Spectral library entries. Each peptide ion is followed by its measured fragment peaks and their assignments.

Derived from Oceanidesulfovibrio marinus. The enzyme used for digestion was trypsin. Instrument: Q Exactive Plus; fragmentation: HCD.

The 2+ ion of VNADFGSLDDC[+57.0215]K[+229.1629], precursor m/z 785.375
110.07, 5
113.72, 4
115.09, 6
120.08, 33 <immonium F>
136.08, 8
141.10, 3
158.09, 9 <int(NA-CO)>
169.06, 5
169.10, 13
175.12, 11
175.16, 3
176.16, 3
186.09, 36 <int(NA)>
186.12, 8 <a2>
187.07, 3 <int(AD)>
197.09, 14 <b2-NH3>
201.12, 3 <int(SL)>
205.10, 4 <int(FG)>
212.10, 3
214.12, 100 <b2>
219.15, 3
220.56, 11
220.58, 5
230.17, 32 <cleaved tag>
235.11, 5 <int(DF-CO)>
240.13, 10 <int(GSL-H2O)>
248.18, 6
258.14, 3 <int(GSL)>
263.10, 8 <int(DF)>
268.13, 6 <b3-NH3>
274.12, 3 <int(FGS-H2O)>
283.10, 3
284.09, 4
285.16, 26 <b3>
292.13, 7 <int(FGS)>
301.11, 27 <int(NAD)>
301.21, 4
311.17, 6
316.17, 3
320.12, 7 <int(DFG)>
334.14, 5 <int(ADF)>
343.25, 3
353.18, 4
355.16, 5
376.27, 31 <y1>
382.17, 4 <b4-H2O>
383.16, 15 <b4-NH3>
387.20, 6
389.14, 4
400.18, 30 <b4>
400.27, 3
403.16, 4
407.16, 3 <int(DFGS)>
420.19, 4
431.15, 3
448.18, 13 <int(NADF)>
478.19, 3
488.18, 3
489.24, 5
502.23, 10
503.24, 4
505.20, 4
517.32, 3
519.26, 5 <a5>
536.31, 64 <y2>
541.24, 3
547.25, 6 <b5>
573.27, 3
576.78, 3 <y8-H2O++>
585.79, 4 <y8++>
600.37, 3
601.38, 6
616.35, 3
651.33, 52 <y3>
651.40, 4
656.27, 3
673.37, 27
691.30, 3 <b7>
702.43, 3
707.33, 4
714.46, 19
741.38, 3
748.35, 3 <y4-H2O>
753.42, 16
754.40, 3
758.46, 11
766.36, 72 <y4>
776.37, 3 <precursor-H2O++>
776.87, 5 <precursor-H2O++ isotope>
879.35, 3
879.44, 36 <y5>
966.48, 31 <y6>
1005.49, 6 <y7-H2O>
1023.50, 80 <y7>
1081.51, 3
1082.52, 3
1170.57, 28 <y8>
1285.59, 14 <y9>
1356.62, 7
1482.65, 3
P(correct): 99%

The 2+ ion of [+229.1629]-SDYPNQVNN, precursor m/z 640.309
101.07, 9 <immonium Q>
110.07, 3
112.09, 3
116.07, 2
133.06, 17 <y1>
136.07, 3 <immonium Y>
155.12, 2
158.09, 2
173.15, 2
175.12, 18
176.16, 2
183.11, 3
184.07, 2
185.05, 3
188.07, 6
195.04, 3
197.09, 2
200.14, 2
212.07, 9
212.10, 22
213.05, 11
214.12, 8
220.16, 5
220.18, 6
220.20, 2
221.08, 3
221.09, 4
221.10, 2
229.09, 8 <y2-H2O>
229.13, 4
230.08, 31 <y2-NH3>
230.17, 23 <cleaved tag>
243.11, 2
247.10, 39 <y2>
248.18, 5
301.24, 4
301.66, 2
317.20, 3 <b1>
323.13, 17
324.16, 3
329.14, 4 <y3-NH3>
329.24, 8
330.23, 5
340.16, 15 <int(PNQ)>
346.17, 5 <y3>
346.68, 13
358.23, 11
377.18, 5
381.18, 3
394.20, 2
403.70, 12
412.21, 7
428.30, 3
432.23, 32 <b2>
458.72, 2
459.21, 2
467.73, 16
486.24, 6
494.75, 2
525.29, 8
541.33, 2
567.29, 5 <a3>
576.32, 2
577.28, 3 <b3-H2O>
579.32, 2
590.32, 3
594.28, 3
595.29, 100 <b3>
595.34, 3
607.84, 4
608.33, 19
612.40, 4
618.33, 57
618.67, 15
619.00, 9
623.28, 4
630.82, 2
631.31, 19
692.34, 3 <b4>
709.36, 2
754.42, 5
778.39, 2 <a5>
805.38, 2
806.39, 18 <b5>
823.40, 5
849.43, 2
850.43, 2
906.45, 9 <a6>
907.43, 3
917.41, 3 <b6-NH3>
921.49, 8
933.44, 2
934.45, 35 <b6>
988.49, 2
1005.51, 5
1033.51, 11 <b7>
1034.50, 3
1081.53, 2
1121.53, 2
1123.56, 2
P(correct): 99%